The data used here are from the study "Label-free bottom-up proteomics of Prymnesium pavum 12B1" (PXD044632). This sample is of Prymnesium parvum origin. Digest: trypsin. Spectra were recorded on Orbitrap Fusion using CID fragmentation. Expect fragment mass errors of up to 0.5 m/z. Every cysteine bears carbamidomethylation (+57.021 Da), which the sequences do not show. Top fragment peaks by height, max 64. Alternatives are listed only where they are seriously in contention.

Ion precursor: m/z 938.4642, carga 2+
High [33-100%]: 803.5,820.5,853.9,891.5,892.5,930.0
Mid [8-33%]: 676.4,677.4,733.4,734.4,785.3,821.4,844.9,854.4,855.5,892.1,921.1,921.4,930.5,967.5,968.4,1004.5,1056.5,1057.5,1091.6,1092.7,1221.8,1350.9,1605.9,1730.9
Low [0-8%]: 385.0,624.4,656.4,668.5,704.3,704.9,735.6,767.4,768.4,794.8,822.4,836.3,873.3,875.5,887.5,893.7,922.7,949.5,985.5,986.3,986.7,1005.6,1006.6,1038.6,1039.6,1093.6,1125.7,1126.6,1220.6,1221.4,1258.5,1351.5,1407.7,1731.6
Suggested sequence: VATPSAEESIASGGGGTSAVK (highly likely, 90%)
Mods: none; Elemental formula: C77H130N22O32; Theoretical neutral mass: 1874.9222 Da; Bonds covered: 8 of 20; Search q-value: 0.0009; Protein match: tryptophan--tRNA ligase (AB1Y20_019789, A0AB34JVY8); Specificity: one end was not made by the enzyme; Order taken from the database: V1-A2, T3-E7, G14-K21
Explained peaks: b7 at 656.4, y8 at 676.4, y9 at 733.4, b8-H2O at 767.4, b8 at 785.3, y10 at 820.5, y10 isotope at 821.4, y19++ at 853.9, b9-H2O at 854.4, b9-H2O isotope at 855.5, y11 at 891.5, b10-H2O at 967.5, b10 at 985.5, y12 at 1004.5, b11-H2O at 1038.6, b11 at 1056.5, y13 at 1091.6, y13 isotope at 1092.7, b12-H2O at 1125.7, b12-H2O isotope at 1126.6, y14 at 1220.6, y14 isotope at 1221.4